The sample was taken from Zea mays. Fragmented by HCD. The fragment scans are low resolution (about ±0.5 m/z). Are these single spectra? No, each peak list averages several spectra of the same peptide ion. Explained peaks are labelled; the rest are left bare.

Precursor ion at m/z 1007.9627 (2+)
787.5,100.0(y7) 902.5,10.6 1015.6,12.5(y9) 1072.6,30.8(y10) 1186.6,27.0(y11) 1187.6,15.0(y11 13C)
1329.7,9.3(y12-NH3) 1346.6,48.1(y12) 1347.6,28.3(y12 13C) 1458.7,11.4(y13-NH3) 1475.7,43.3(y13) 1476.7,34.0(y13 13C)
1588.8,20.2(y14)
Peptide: AINGALEC[+57.0215]NGNNPAQMNAR, 90%
Protein's organism: Zea mays
Order taken from the database: A1-A5, P13-R19